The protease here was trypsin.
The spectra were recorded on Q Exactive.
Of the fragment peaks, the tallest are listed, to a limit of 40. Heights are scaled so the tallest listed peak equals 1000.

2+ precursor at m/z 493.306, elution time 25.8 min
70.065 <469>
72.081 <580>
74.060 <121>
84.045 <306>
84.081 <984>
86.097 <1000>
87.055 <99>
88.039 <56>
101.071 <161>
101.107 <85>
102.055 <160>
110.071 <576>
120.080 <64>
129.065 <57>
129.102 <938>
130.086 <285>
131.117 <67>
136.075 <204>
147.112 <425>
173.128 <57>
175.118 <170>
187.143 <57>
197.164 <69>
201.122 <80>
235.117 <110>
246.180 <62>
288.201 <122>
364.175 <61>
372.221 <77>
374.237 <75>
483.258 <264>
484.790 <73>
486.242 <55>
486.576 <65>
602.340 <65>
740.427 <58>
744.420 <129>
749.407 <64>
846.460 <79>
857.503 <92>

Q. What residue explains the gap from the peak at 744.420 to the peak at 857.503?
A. They sit 113.083 apart, and that matches leucine or isoleucine (L/I) (residue mass 113.084).

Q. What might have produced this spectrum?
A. KLEQLGAVK
How sure: confident
Lower-ranked matches: none found

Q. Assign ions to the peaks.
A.
72.081	immonium V
84.045	immonium E-H2O
84.081	immonium K-NH3
86.097	immonium L/I
101.071	immonium Q
101.107	a1
102.055	immonium E
129.102	y1-H2O
130.086	y1-NH3
147.112	y1
246.180	y2
374.237	y4
484.790	p-NH3^2
740.427	b7
744.420	y7
857.503	y8